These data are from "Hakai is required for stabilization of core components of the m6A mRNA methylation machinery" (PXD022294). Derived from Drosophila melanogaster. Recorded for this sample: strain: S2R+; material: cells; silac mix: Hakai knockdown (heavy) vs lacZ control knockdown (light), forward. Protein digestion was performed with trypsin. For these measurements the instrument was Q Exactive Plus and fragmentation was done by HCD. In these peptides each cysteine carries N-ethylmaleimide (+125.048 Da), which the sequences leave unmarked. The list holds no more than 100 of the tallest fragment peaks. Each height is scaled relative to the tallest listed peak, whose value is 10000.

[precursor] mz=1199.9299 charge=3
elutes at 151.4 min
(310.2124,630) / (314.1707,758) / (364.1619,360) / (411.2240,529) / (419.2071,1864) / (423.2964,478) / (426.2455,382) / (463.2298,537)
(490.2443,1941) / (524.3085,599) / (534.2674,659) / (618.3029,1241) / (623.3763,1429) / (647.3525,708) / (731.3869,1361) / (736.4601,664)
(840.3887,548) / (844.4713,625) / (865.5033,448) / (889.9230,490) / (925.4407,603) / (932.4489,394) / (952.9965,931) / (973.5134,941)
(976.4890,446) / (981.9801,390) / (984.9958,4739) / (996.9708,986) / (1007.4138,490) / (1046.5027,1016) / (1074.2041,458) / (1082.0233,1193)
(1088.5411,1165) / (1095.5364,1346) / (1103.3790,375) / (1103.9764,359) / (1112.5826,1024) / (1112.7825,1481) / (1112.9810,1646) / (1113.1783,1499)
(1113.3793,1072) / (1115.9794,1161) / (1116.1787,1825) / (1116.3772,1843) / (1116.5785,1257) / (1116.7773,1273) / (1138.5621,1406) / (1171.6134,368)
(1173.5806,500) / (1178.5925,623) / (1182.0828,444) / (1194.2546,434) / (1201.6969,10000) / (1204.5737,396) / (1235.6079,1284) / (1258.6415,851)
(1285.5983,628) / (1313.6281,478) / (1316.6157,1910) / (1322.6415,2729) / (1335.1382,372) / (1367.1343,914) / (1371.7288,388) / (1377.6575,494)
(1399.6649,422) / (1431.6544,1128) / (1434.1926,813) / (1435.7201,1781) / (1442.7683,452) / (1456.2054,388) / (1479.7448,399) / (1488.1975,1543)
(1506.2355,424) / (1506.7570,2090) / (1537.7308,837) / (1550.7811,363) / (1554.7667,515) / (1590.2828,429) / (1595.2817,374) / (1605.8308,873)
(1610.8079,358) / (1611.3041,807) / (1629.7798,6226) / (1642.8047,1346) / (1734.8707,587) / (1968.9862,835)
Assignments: 419.2071 [y3 +PM[Oxidation]R] | 490.2443 [y4 +A] | 618.3029 [y5 +Q] | 731.3869 [y6 +L] | 844.4713 [y7 +I] | 973.5134 [y8 +E] | 1088.5411 [y9 +D] | 1235.6079 [y10 +F] | 1322.6415 [y11 +S] | 1435.7201 [y12 +L] | 1506.7570 [y13 +A] | 1605.8308 [y14 +V] | 1734.8707 [y15 +E] | 1968.9862 [y17 +PH] | 984.9958 [y17^2+] | 1285.5983 [y22^2+] | 1367.1343 [y23^2+ +Y] | 1431.6544 [y24^2+ +E] | 1488.1975 [y25^2+ +L] | 1537.7308 [y26^2+ +V] | 1642.8047 [y28^2+ +PI] | 1095.5364 [y28^3+] | 314.1707 [b3 +LAE] | 411.2240 [b4 +P] | 524.3085 [b5 +I] | 623.3763 [b6 +V] | 736.4601 [b7 +L] | 865.5033 [b8 +E] | 1629.7798 [b14] | 932.4489 [b16^2+ +PH] | 996.9708 [b17^2+ +E] | 1046.5027 [b18^2+ +V] | 1082.0233 [b19^2+ +A] | 1138.5621 [b20^2+ +L] | 1182.0828 [b21^2+ +S] | 1377.6575 [b24^2+ +FDE] | 1434.1926 [b25^2+ +I] | 1554.7667 [b27^2+ +LQ] | 1590.2828 [b28^2+ +A] | 426.2455 [y4-CH4SO] | 1171.6134 [y10-CH4SO] | 1258.6415 [y11-CH4SO] | 1371.7288 [y12-CH4SO] | 1442.7683 [y13-CH4SO] | 952.9965 [y17-CH4SO^2+] | 976.4890 [y17-NH3^2+] | 1335.1382 [y23-CH4SO^2+] | 1399.6649 [y24-CH4SO^2+] | 1456.2054 [y25-CH4SO^2+] | 1610.8079 [y28-CH4SO^2+] | 1178.5925 [prec-CH4SO^3+] | 1194.2546 [prec-NH3^3+] | 310.2124 [PIV internal] | 364.1619 [PHE internal] | 423.2964 [PIVL internal] | 463.2298 [PHEV internal] | 534.2674 [PHEVA internal] | 647.3525 [PHEVAL internal] | 1611.3041 [y28-CH4SO^2+ isotope]
Hits:
1) LAEPIVLEYYEHGDPHEVALSFDEILQAPM[Oxidation]R - high, 99%
Modifications: oxidation on M30
Molecular formula: C163H245N39O51S
Error: +5.0 ppm
Matched intensity: 65%
Residues the ladder does not order: L1-E3, Y10-D14, P15-H16, P29-R31